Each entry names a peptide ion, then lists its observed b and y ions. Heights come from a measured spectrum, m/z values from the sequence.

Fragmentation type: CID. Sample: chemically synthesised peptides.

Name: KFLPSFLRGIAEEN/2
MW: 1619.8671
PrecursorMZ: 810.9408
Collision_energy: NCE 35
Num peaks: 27
276.171 2 b2
389.255 15 b3
462.183 3 y4
486.307 2 b4
573.340 1 b5
580.353 4 b10^2
615.872 4 b11^2
616.817 12 y11^2
632.289 2 y6
673.359 10 y12^2
680.393 20 b12^2
720.408 4 b6
744.914 46 b13^2
746.893 3 y13^2
788.390 11 y7
833.492 3 b7
901.474 6 y8
989.593 7 b8
1046.615 1 b9
1048.542 4 y9
1135.574 5 y10
1159.699 12 b10
1230.736 5 b11
1232.627 100 y11
1345.711 16 y12
1359.778 4 b12
1492.779 13 y13

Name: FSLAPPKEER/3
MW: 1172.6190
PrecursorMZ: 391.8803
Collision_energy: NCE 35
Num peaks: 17
175.119 5 y1
217.106 3 y3^2
235.108 24 b2
304.162 2 y2
329.680 1 y5^2
348.192 3 b3
371.218 2 b7^2
378.206 66 y6^2
413.725 37 y7^2
419.229 3 b4
433.204 2 y3
470.267 100 y8^2
500.261 3 b9^2
513.783 62 y9^2
613.334 2 b6
658.352 2 y5
755.405 3 y6

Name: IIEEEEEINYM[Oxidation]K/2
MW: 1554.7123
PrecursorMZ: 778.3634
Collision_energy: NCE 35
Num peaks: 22
227.175 3 b2
294.148 8 y2
356.218 5 b3
457.212 26 y3
485.261 8 b4
536.237 1 y8^2
571.254 100 y4
614.303 13 b5
665.279 20 y10^2
684.339 32 y5
721.821 8 y11^2
743.346 18 b6
813.381 30 y6
872.388 39 b7
942.424 37 y7
985.472 59 b8
1071.466 29 y8
1099.515 18 b9
1200.509 29 y9
1262.579 12 b10
1329.552 52 y10
1409.614 10 b11

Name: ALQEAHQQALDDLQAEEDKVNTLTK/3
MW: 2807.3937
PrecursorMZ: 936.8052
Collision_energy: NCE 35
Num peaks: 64
313.187 3 b3
325.666 2 b6^2
338.205 2 y6^2
361.245 4 y3
402.253 4 y7^2
442.230 5 b4
453.725 1 b8^2
459.766 1 y8^2
462.292 5 y4
489.244 8 b9^2
513.267 7 b5
524.288 2 y9^2
545.786 6 b10^2
576.335 16 y5
588.809 6 y10^2
603.299 4 b11^2
624.328 15 y11^2
650.326 20 b6
660.813 25 b12^2
675.404 22 y6
688.357 7 y12^2
717.355 4 b13^2
744.899 41 y13^2
778.384 26 b7
781.384 7 b14^2
802.412 33 y14^2
803.499 43 y7
816.902 25 b15^2
859.926 16 y15^2
881.424 4 b16^2
906.443 28 b8
916.468 25 y16^2
918.525 30 y8
945.945 1 b17^2
951.986 19 y17^2
977.480 30 b9
1003.458 8 b18^2
1016.016 22 y18^2
1047.568 26 y9
1067.506 5 b19^2
1080.045 29 y19^2
1090.564 28 b10
1117.040 24 b20^2
1148.574 100 y20^2
1174.062 16 b21^2
1176.611 40 y10
1184.093 47 y21^2
1205.591 27 b11
1224.585 14 b22^2
1247.648 50 y11
1248.614 56 y22^2
1281.128 15 b23^2
1312.644 5 y23^2
1320.618 38 b12
1331.651 12 b24^2
1375.706 14 y12
1433.702 22 b13
1488.790 4 y13
1561.760 15 b14
1603.817 5 y14
1632.798 5 b15
1718.844 4 y15
1761.840 4 b16
1890.883 2 b17

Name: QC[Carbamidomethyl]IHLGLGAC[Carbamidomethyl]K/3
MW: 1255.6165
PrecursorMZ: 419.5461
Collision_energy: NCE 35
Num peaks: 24
147.113 3 y1
218.105 15 y4^2
270.123 3 b4^2
274.647 13 y5^2
289.096 8 b2
303.157 3 y6^2
307.143 7 y2
326.665 9 b5^2
355.176 7 b6^2
359.699 37 y7^2
378.181 13 y3
411.718 14 b7^2
428.229 46 y8^2
435.202 100 y4
440.229 1 b8^2
475.747 1 b9^2
484.771 29 y9^2
539.240 9 b4
548.286 24 y5
555.763 5 b10^2
564.786 6 y10^2
605.308 28 y6
709.345 1 b6
718.392 6 y7

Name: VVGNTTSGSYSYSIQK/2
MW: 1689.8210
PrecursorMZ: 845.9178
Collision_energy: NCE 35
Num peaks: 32
256.166 2 b3
275.171 9 y2
370.208 8 b4
388.255 10 y3
471.256 8 b5
475.287 52 y4
516.753 1 y9^2
560.269 1 y10^2
572.304 6 b6
638.351 30 y5
659.336 3 b7
661.317 4 y12^2
716.357 6 b8
718.339 6 y13^2
725.383 59 y6
746.849 71 y14^2
796.384 16 y15^2
803.389 6 b9
888.446 43 y7
966.453 7 b10
975.478 30 y8
1032.500 92 y9
1053.485 4 b11
1119.532 100 y10
1216.548 11 b12
1220.579 78 y11
1303.580 8 b13
1321.627 32 y12
1416.664 7 b14
1435.670 3 y13
1492.691 24 y14
1544.723 7 b15

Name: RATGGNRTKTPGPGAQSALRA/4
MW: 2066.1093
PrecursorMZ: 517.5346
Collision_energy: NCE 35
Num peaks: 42
246.156 6 y2
314.846 3 b9^3
357.194 15 b7^2
359.240 21 y3
380.879 9 b11^3
386.215 9 b4
387.217 6 y8^2
399.886 18 b12^3
407.718 6 b8^2
430.277 42 y4
432.237 21 b13^3
435.743 52 y9^2
443.236 9 b5
451.244 21 b14^3
452.253 9 y14^3
464.254 15 y10^2
471.765 24 b9^2
474.924 100 b15^3
504.286 30 y15^3
542.301 6 y16^3
546.620 15 b17^3
557.279 12 b6
561.308 6 y17^3
563.304 9 y12^2
570.815 18 b11^2
580.315 9 y18^3
599.326 94 b12^2
607.994 9 b19^3
627.352 91 y13^2
637.677 9 y20^3
645.368 61 y6
660.028 15 b20^3
676.363 45 b14^2
677.875 9 y14^2
711.882 52 b15^2
713.380 15 b7
716.405 21 y7
755.926 12 y15^2
773.426 24 y8
775.911 12 b16^2
870.479 6 y9
927.501 3 y10

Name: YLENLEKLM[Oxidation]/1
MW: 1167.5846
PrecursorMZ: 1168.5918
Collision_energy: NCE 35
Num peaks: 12
406.197 1 b3
407.232 6 y3
520.240 3 b4
536.275 5 y4
633.324 8 b5
649.359 3 y5
762.367 15 b6
763.402 6 y6
890.462 13 b7
892.444 3 y7
1003.546 100 b8
1005.529 2 y8

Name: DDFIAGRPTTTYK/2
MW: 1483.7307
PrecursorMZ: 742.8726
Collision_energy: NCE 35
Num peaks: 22
310.176 6 y2
378.130 15 b3
411.224 5 y3
462.251 2 y8^2
491.214 7 b4
497.769 5 y9^2
512.271 3 y4
554.311 8 y10^2
562.251 3 b5
619.272 3 b6
627.846 100 y11^2
685.359 43 y12^2
710.372 13 y6
775.373 15 b7
866.473 4 y7
923.495 26 y8
973.474 3 b9
994.532 42 y9
1074.521 6 b10
1107.616 6 y10
1175.569 18 b11
1338.632 18 b12

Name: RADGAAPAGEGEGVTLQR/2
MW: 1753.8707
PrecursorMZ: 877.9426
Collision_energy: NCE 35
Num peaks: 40
343.172 39 b3
400.194 2 b4
416.262 1 y3
471.231 4 b5
517.309 3 y4
541.747 1 b12^2
542.268 13 b6
570.257 2 b13^2
607.312 1 y12^2
616.378 3 y5
619.792 1 b14^2
639.321 2 b7
642.831 2 y13^2
670.315 2 b15^2
673.399 37 y6
678.349 1 y14^2
706.860 1 y15^2
710.358 6 b8
767.379 5 b9
790.887 2 b17^2
799.892 2 y17^2
802.442 3 y7
859.463 63 y8
896.422 25 b10
953.444 3 b11
988.506 2 y9
1045.527 6 y10
1082.486 32 b12
1116.564 2 y11
1139.508 5 b13
1213.617 23 y12
1238.576 9 b14
1284.654 6 y13
1339.624 5 b15
1355.691 3 y14
1412.713 100 y15
1452.708 6 b16
1527.740 6 y16
1580.766 12 b17
1598.777 7 y17

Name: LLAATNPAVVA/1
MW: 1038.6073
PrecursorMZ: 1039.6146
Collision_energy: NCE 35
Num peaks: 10
456.282 9 y5
570.325 3 y6
584.340 11 b6
671.372 2 y7
681.393 2 b7
742.409 4 y8
752.430 7 b8
813.446 4 y9
851.499 81 b9
950.567 100 b10